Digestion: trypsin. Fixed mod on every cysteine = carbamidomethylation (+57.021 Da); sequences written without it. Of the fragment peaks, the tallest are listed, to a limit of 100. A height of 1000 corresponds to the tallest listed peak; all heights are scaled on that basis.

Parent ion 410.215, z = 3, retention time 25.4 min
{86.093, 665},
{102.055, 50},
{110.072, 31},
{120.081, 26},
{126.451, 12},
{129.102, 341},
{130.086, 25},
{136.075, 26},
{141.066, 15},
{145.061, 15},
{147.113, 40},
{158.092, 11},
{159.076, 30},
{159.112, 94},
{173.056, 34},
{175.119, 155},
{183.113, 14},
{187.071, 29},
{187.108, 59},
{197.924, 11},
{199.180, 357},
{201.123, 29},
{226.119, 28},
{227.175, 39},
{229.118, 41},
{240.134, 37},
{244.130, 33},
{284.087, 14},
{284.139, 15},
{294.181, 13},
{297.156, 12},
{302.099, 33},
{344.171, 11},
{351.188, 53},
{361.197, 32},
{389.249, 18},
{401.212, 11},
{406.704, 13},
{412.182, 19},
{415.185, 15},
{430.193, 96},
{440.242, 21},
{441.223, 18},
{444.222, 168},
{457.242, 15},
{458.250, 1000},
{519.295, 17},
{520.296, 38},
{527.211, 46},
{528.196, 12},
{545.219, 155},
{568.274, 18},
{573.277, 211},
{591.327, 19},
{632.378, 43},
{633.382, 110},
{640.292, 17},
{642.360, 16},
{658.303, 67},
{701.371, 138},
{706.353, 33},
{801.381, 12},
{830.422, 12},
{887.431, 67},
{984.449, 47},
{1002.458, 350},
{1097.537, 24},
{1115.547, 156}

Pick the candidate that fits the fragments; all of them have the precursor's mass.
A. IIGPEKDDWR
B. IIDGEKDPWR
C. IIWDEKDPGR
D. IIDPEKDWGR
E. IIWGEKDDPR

IIDGEKDPWR, listed as B. Counting the matched b and y ions gives 5 for A, 12 for B, 7 for C, 6 for D and 4 for E.

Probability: 0.99
Annotated peaks: y1 (175.119), y2 (361.197), y3 (458.250), y4 (573.277), y5 (701.371), y5^2 (351.188), y6 (830.422), y7 (887.431), y7^2 (444.222), y8 (1002.458), y9 (1115.547), b2 (227.175), y1-NH3 (158.092), y2-NH3 (344.171), y3-H2O (440.242), y3-NH3 (441.223), y6-H2O^2 (406.704), y8-H2O (984.449), y9-H2O (1097.537), a2 (199.180), DG-CO internal (145.061), GE-CO internal (159.076), DG internal (173.056), GE internal (187.071), ID-CO internal (201.123), ID internal (229.118), KD internal (244.130), DGE-H2O internal (284.087), PW internal (284.139), DGE internal (302.099), IDGE internal (415.185), DGEK internal (430.193), Imm-E (102.055)